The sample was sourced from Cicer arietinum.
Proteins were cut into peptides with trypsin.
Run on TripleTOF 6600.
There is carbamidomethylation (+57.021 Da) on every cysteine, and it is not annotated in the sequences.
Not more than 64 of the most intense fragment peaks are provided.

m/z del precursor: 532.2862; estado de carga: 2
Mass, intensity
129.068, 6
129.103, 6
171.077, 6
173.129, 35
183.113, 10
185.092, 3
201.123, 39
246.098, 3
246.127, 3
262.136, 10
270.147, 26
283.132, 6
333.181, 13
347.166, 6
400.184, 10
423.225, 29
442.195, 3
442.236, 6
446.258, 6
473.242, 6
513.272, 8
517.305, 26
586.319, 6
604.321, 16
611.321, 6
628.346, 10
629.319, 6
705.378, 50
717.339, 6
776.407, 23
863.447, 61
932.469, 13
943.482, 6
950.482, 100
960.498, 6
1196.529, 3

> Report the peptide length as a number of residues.
Residue count: 11.

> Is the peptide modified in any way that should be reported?
None to report.

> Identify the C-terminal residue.
K = lysine.

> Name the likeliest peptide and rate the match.
* ISSATSAIADK (99%)

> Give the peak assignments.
[(950.482, "y10"), (863.447, "y9"), (705.378, "y7"), (201.123, "b2"), (173.129, "a2"), (423.225, "y9-H2O^2+"), (270.147, "b3-H2O"), (517.305, "y5"), (776.407, "y8"), (604.321, "y6"), (333.181, "y3"), (932.469, "y10-H2O"), (183.113, "b2-H2O"), (262.136, "y2"), (129.103, "y1-H2O"), (442.236, "b5-H2O"), (446.258, "y4"), (586.319, "y6-H2O")]